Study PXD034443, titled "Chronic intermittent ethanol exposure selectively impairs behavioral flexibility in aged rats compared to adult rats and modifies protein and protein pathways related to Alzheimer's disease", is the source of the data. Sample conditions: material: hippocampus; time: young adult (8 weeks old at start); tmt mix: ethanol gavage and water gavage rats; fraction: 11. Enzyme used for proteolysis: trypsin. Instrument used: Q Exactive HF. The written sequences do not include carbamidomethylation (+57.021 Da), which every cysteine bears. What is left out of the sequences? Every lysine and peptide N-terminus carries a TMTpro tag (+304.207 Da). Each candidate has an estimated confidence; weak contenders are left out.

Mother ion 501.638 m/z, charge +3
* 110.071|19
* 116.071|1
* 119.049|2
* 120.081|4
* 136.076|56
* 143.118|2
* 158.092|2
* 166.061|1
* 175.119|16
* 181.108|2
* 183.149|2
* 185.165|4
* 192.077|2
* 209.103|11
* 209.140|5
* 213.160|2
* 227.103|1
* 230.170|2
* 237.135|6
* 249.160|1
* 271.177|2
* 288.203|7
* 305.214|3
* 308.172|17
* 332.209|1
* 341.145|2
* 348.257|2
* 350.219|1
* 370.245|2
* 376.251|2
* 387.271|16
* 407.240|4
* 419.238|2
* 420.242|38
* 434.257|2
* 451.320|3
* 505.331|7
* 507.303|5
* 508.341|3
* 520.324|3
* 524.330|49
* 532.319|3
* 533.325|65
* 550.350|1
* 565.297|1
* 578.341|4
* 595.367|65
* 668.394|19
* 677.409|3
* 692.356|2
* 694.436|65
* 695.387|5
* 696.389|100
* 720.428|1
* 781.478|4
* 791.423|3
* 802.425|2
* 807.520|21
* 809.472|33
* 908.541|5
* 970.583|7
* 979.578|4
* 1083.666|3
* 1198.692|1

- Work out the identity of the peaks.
  y1 +R (175.119); y2 +I (288.203); y3 +V (387.271); y4 +H (524.330); y5 +A (595.367); y6 +V (694.436); y7 +I (807.520); y8 +Y (970.583); y9 +L (1083.666); b1 +D (420.242); b2 +L (533.325); b3 +Y (696.389); b4 +I (809.472); b5 +V (908.541); b6 +A (979.578); y1-NH3 (158.092); y2-NH3 (271.177); y3-NH3 (370.245); y4-NH3 (507.303); y5-NH3 (578.341); y6-NH3 (677.409); a2 (505.331); a3 (668.394); a4 (781.478); internal AH-CO (181.108); internal IV-CO (185.165); internal AH (209.103); internal HV-CO (209.140); internal IV (213.160); internal HV (237.135); internal VAH (308.172); internal HVI (350.219); internal VAHV (407.240); immonium H (110.071); immonium Y (136.076); intact tag (305.214)

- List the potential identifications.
  DLYIVAHVIR
Estimated probability: 0.99

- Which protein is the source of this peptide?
  Dedicator of cyto-kinesis 3 (Dock3, F1M4N6), residues 286 to 295; it is shared, with other genes numbering 1.

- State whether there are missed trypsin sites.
  No, none.

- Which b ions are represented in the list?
  b1, b2, b3, b4, b5 and b6.